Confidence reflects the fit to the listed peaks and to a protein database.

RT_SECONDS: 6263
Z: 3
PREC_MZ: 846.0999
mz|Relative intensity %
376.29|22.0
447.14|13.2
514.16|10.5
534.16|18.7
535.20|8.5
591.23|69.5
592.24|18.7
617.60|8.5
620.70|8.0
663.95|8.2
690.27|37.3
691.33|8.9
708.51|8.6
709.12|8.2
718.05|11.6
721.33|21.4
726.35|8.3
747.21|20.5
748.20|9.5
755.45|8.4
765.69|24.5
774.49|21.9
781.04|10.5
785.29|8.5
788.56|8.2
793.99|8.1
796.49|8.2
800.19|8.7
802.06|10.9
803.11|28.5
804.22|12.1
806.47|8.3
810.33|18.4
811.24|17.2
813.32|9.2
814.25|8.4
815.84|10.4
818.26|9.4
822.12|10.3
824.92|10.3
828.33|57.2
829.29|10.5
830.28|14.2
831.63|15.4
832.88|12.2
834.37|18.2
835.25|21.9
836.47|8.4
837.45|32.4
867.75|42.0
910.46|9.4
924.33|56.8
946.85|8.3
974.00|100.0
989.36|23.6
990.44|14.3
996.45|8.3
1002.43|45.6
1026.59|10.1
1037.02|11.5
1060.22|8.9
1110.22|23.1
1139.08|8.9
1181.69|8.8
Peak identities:
447.14	y4
534.16	y5
535.20	y5 isotope
591.23	y6
592.24	y6 isotope
690.27	y7
691.33	y7 isotope
718.05	b10++
774.49	b11++
793.99	b12-H2O++
803.11	b12++
867.75	b13++
924.33	b14++
974.00	b15++
989.36	y10
990.44	y10 isotope
1002.43	b16++
1181.69	b20++
Proposed peptides:
  [+229.1629]-HDFLGQVFC[+57.0215]TLGEIVGSQGSR | 90%
Modifications: a TMT 6/10/11-plex tag on the N-terminus and carbamidomethylation on C9
Explained intensity: 47%
Cleavages seen: 9 of 20
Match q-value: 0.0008
Stretches of unproven order: H1-T10, Q18-S20

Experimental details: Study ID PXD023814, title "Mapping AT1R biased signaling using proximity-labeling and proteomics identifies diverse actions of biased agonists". Material from Homo sapiens was analysed. Experimental condition: material: cells (streptavidin-enriched proximity-labeled proteins); genotype: doxycycline-inducible AT1R-APEX overexpression; extract: biotin-streptavidin enrichment; method: TMT multiplexed labeling, Orbitrap. Digestion enzyme: trypsin. MS/MS fragmentation: CID. Fragment m/z values are accurate only to about 0.5.